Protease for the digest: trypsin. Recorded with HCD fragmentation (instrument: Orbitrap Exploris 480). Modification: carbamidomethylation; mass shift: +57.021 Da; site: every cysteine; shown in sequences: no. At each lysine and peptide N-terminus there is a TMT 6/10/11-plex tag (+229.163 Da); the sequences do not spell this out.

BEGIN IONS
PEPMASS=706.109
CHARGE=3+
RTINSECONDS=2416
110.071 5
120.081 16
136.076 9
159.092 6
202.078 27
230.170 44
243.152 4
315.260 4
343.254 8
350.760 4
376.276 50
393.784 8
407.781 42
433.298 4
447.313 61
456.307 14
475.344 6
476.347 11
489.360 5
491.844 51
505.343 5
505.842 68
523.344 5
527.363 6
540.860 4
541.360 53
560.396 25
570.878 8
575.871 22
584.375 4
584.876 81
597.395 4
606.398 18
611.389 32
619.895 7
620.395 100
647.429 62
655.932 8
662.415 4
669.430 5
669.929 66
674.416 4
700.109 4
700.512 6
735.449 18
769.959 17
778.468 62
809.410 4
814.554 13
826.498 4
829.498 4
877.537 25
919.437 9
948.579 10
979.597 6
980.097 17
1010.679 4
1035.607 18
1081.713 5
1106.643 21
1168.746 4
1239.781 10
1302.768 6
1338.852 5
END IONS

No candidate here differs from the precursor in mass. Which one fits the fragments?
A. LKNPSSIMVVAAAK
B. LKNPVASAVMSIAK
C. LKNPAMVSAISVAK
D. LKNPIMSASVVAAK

Select B (LKNPVASAVMSIAK). The b and y ions that match come to 9 for A, 27 for B, 9 for C and 9 for D.

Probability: 99%
Fragment matches:
230.170 tag ion
315.260 a1
343.254 b1
350.760 b2++
376.276 y1
407.781 b3++
447.313 y2
456.307 b4++
505.842 b5++
541.360 b6++
560.396 y3
575.871 b7-H2O++
584.876 b7++
611.389 b8-H2O++
620.395 b8++
647.429 y4
669.929 b9++
700.109 precursor-H2O+++
700.512 b2
735.449 b10++
769.959 b11-H2O++
778.468 y5
814.554 b3
826.498 b12-H2O++
877.537 y6
948.579 y7
1010.679 b5
1035.607 y8
1081.713 b6
1106.643 y9
1168.746 b7
1239.781 b8
1302.768 y11
1338.852 b9